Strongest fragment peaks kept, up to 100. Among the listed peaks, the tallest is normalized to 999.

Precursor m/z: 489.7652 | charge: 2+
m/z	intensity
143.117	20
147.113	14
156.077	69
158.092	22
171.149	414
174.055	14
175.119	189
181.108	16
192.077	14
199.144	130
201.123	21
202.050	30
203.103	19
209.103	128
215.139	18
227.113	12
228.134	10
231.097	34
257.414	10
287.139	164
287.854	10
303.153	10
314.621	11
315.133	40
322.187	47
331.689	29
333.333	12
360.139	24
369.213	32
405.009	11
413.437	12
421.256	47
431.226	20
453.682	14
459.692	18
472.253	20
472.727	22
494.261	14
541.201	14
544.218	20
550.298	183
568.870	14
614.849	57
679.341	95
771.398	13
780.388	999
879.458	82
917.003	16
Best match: VVTEEFVR
Confidence: firm, 99%
Next best: none
Modifications: none
Formula: C44H71N11O14
Calculated mass: 977.5182 Da
Mass error: -2.4 ppm
Bond coverage: 6 of 7
Fragment ions:
158.092,y1-NH3
171.149,a2
175.119,y1
199.144,b2
201.123,internal-VT
203.103,internal-TE-CO
231.097,internal-TE
360.139,internal-TEE
421.256,y3
431.226,y7-H2O++
550.298,y4
679.341,y5
780.388,y6
879.458,y7

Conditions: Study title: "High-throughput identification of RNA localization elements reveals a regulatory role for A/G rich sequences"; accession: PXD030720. This one is from Mus musculus. Recorded for this sample: material: RNA pull-down eluate from differentiated neuronal cell lysate; extract: desthiobiotinylated RNA affinity purification. Digestion enzyme: trypsin. These spectra were measured on Q Exactive HF. Fragments with a clear isotope pattern were recalculated as singly charged ions.